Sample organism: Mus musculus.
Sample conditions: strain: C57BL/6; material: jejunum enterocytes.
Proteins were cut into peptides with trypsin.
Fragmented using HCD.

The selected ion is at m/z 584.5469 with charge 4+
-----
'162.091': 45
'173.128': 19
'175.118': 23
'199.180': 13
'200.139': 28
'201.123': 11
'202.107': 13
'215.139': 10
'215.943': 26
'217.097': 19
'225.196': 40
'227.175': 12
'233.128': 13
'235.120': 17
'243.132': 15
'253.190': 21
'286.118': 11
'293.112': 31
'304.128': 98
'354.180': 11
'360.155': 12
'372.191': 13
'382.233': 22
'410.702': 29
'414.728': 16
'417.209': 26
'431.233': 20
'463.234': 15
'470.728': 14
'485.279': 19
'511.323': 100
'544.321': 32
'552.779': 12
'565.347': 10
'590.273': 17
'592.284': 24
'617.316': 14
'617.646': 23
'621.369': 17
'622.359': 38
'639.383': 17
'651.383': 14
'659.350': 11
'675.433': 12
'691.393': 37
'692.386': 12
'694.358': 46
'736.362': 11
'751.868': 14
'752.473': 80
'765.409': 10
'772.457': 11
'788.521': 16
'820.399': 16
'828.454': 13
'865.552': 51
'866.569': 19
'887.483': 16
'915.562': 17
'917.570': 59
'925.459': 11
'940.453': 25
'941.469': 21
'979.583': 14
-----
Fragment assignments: {"y1": 175.118, "y4": 431.233, "y5": 544.321, "y6": 691.393, "y7": 828.454, "y7 2+": 414.728, "y12 2+": 694.358, "y12 3+": 463.234, "y13 2+": 751.868, "y16 2+": 925.459, "y16 3+": 617.316, "y19 3+": 736.362, "y16 3+ 13C": 617.646}
Putative IDs:
1. GAPPYPHIDPFDLSHFLAQGR, probability 90%
Modified residues: none; Chemical formula: C109H155N29O29; Precursor mass error: +1.7 ppm; Intensity explained: 18%; Cleavages seen: 9 of 20; Taxon: Mus musculus; Measured neutral mass: 2334.158 Da; Order not shown by the fragments: G1-A2, P3-Y5, P6-I8, P10-S14, A18-G20